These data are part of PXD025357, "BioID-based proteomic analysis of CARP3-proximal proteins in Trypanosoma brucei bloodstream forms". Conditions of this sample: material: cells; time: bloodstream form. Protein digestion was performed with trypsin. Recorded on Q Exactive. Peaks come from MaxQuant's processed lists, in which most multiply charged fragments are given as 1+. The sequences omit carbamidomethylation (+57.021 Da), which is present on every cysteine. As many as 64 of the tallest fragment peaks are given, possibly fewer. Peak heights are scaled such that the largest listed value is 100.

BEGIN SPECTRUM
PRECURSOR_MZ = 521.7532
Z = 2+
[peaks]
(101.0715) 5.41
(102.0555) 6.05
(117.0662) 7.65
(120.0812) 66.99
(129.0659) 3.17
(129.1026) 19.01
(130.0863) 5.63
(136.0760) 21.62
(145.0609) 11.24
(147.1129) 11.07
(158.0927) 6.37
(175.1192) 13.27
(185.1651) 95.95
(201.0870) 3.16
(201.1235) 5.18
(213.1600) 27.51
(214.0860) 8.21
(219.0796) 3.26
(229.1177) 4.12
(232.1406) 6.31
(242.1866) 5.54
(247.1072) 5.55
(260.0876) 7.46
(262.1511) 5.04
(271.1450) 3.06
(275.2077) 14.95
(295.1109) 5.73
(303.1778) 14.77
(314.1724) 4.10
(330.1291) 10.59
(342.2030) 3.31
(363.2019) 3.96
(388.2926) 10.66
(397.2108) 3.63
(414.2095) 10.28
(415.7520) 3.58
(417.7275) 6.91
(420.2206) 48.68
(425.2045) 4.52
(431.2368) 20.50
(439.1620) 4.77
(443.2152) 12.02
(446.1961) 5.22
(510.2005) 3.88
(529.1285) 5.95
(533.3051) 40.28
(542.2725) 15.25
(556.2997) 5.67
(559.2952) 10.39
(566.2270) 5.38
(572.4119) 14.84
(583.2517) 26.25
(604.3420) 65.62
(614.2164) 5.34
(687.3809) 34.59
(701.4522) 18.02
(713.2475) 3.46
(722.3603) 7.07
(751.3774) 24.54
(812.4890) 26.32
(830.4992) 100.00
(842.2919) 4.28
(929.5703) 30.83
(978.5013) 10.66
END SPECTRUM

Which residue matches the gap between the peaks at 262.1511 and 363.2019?
Between the peaks lies a gap of 101.0508, matching threonine (T), for which the residue mass is 101.0477.

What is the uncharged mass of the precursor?
It is 1041.492 Da, since (m/z − 1.00728) × 2 gives that value.

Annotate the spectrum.
y1 +R 175.1192 | y2 +S 262.1511 | y3 +T 363.2019 | y4 +G 420.2206 | y5 +L 533.3051 | y6 +A 604.3420 | y7 +M[Oxidation] 751.3774 | b2 +SG 145.0609 | b4 +FM[Oxidation] 439.1620 | b5 +A 510.2005 | y1-NH3 158.0927 | y7-CH4SO 687.3809 | a2 117.0662 | immonium F 120.0812

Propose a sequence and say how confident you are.
SGFM[Oxidation]ALGTSR - secure

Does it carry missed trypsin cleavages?
No.

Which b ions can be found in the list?
b2, b4 and b5.

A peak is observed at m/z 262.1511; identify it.
The ion observed at m/z 262.1511 is y2. It represents the last 2 residues (SR), charge 1+.